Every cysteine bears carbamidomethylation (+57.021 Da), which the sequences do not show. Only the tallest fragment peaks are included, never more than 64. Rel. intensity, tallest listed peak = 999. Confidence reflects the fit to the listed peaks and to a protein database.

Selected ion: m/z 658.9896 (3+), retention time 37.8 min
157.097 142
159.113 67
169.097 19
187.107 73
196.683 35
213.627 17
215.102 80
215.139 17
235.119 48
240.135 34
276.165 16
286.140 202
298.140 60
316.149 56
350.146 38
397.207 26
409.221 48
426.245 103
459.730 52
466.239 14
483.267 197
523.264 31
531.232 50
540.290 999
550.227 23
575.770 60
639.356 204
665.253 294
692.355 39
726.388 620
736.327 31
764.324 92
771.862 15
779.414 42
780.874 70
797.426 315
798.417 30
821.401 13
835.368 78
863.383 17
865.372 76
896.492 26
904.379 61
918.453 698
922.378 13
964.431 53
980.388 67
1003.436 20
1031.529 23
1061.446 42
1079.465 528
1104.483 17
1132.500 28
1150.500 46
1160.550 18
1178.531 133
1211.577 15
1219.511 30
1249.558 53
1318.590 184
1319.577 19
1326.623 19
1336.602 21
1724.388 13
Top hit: VDTVPHDAEDVASVGGPGPR (confidence 0.99)
Matched intensity: 74%
Bonds covered: 12 of 19
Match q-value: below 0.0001
Source protein: Uncharacterized protein (SMACR_03236, A0A8S9A1E8)
Position in protein: 485-504
Protein's organism: Sordaria macrospora
Peak labels:
mz,ion
157.097,internal VG
187.107,a2
213.627,y4(2+)
215.102,b2
235.119,internal PH
286.140,internal DVA
298.140,b3-H2O
316.149,b3
350.146,internal PHD
397.207,b4-H2O
409.221,y4-NH3
426.245,y4
466.239,y5-NH3
483.267,y5
523.264,y6-NH3
531.232,b10-H2O(2+)
540.290,y6
550.227,internal PHDAE
639.356,y7
665.253,internal PHDAED
726.388,y8
771.862,y16-H2O(2+)
779.414,y9-H2O
780.874,y16(2+)
797.426,y9
821.401,y17-H2O(2+)
896.492,y10
964.431,b9
1061.446,b10-H2O
1079.465,b10
1178.531,b11
1249.558,b12
1318.590,b13-H2O
1326.623,y14
1336.602,b13

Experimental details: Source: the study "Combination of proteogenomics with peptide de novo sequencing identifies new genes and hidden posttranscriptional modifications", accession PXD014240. The origin of the sample is Sordaria macrospora. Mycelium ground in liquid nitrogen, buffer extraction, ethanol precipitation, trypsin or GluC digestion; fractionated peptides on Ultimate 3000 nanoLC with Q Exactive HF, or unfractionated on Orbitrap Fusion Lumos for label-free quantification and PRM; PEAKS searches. Sample conditions: strain: R19027 (wild type); genotype: wild type; genome: PRJNA391581; material: mycelium; time: 7 days; medium: BMM liquid medium; method: trypsin digestion, pH 8. The digest was prepared with trypsin.